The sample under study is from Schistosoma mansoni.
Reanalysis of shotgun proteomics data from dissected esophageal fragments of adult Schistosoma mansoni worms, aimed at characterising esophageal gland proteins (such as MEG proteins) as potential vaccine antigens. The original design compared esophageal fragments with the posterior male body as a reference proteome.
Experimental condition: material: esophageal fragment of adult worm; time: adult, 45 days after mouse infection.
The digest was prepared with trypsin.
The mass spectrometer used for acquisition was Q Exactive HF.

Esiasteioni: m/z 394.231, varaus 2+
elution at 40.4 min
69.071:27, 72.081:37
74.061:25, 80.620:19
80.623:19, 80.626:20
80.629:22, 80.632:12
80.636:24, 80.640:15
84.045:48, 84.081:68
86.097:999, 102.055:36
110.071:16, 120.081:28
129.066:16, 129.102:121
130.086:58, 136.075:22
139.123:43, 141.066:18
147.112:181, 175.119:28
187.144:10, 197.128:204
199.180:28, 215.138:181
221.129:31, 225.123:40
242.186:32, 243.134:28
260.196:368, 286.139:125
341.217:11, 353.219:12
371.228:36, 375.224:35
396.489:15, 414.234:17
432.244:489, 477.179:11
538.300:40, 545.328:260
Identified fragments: Imm-E-H2O 84.05; Imm-K-NH3 84.08; Imm-L/I 86.10; a(1) 102.06; y(1)-H2O 129.10; y(1)-NH3 130.09; y(1) 147.11; a(2) 215.14; b(2)-H2O 225.12; y(2)-H2O 242.19; b(2) 243.13; y(2) 260.20; int. IGD 286.14; y(3) 375.22; y(4)-H2O 414.23; y(4) 432.24; y(5) 545.33
Proposed peptides:
- ELIGDLK (confidence 98%)
Elemental formula: C35H62N8O12
Theoretical neutral mass: 786.4487 Da
Explained intensity: 80%
Cleavages seen: 5 of 6
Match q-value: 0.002
Measured neutral mass: 786.447 Da
Stretches of unproven order: E1-L2